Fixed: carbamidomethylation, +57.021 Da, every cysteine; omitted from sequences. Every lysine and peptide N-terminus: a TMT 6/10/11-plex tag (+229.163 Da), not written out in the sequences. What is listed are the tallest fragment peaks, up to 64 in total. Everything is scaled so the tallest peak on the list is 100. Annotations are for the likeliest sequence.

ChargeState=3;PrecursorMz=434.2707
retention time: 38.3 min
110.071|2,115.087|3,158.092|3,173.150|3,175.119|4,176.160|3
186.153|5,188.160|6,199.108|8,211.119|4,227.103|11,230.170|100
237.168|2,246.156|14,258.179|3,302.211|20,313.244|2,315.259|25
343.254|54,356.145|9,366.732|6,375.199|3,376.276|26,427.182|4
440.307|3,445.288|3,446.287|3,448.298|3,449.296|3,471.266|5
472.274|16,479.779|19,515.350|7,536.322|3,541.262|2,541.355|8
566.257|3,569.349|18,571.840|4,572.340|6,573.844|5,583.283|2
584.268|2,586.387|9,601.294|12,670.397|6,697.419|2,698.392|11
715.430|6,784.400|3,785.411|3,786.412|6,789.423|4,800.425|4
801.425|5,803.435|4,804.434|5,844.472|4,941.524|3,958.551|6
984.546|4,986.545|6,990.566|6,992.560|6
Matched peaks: 199.108: int. PE-CO, 227.103: int. PE, 230.170: intact tag, 258.179: y(2)-NH3^2, 302.211: y(3)^2, 315.259: a(1), 343.254: b(1), 356.145: int. PEE, 366.732: y(4)^2, 376.276: y(1), 427.182: int. PEEA, 440.307: b(2), 471.266: y(6)-NH3^2, 479.779: y(6)^2, 515.350: y(2)-NH3, 541.355: a(3), 569.349: b(3), 583.283: int. PEEAR, 586.387: y(3)-NH3, 670.397: a(4), 698.392: b(4), 715.430: y(4)-NH3, 844.472: y(5)-NH3, 941.524: y(6)-NH3, 958.551: y(6)
Peptide call: LPEEARK
Posterior probability: 99%
Formula: C52[13C]8H103N13[15N]2O16
Calculated mass: 1299.7916 Da
Mass error: -1.0 ppm
Neutral mass: 1299.790 Da
Order not shown by the fragments: A5-R6

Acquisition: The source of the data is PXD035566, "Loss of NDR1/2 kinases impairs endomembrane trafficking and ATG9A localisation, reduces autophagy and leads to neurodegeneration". The material is from Mus musculus. Sample details: strain: C57BL/6J background; material: hippocampus; time: postnatal day 20; extract: total proteome (phospho-enrichment flow-through), high-pH reversed-phase fraction; tmt mix: 5 control and 5 Ndr1/2 double knockout hippocampi; fraction: high-pH fraction 4. Cleaved with trypsin. These are HCD spectra acquired on Orbitrap Eclipse.